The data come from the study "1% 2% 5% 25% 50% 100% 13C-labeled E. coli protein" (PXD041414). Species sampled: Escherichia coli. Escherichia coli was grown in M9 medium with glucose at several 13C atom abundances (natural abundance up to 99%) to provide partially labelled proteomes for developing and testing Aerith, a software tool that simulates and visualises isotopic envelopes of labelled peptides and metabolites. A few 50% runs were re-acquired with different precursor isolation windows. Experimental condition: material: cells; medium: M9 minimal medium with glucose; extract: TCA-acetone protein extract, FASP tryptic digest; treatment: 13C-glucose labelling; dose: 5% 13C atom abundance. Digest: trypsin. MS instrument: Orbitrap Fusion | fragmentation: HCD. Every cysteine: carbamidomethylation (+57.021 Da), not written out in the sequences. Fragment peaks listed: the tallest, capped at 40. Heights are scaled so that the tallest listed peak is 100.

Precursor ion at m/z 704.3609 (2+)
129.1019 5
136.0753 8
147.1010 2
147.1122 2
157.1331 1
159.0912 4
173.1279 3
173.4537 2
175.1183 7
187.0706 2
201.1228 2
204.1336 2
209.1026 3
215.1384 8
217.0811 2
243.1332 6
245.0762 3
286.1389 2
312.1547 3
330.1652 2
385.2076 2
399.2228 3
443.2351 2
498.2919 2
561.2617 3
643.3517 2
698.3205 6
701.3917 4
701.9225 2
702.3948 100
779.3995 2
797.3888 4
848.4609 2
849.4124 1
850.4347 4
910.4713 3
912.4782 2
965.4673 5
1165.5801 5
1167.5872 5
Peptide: LESLDAEQSFIR
Est. probability: 0.99
Other possibilities: none found
PTMs: none
Elemental formula: C61H98N16O22
Mass error: +2.2 ppm
Cleavages seen: 6 of 11
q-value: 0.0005
Marked peaks: 215.1384 [a2]; 175.1183 [y1]; 243.1332 [b2]; 1165.5801 [y10]; 965.4673 [y8]; 850.4347 [y7]; 312.1547 [b3-18]; 330.1652 [b3]; 779.3995 [y6]
Probable second peptide in the scan: LGLDVLVHGEAER [z=2] - 399.2228 [b4]; 498.2919 [b5]; 561.2617 [y5]; 698.3205 [y6]; 797.3888 [y7]; 910.4713 [y8]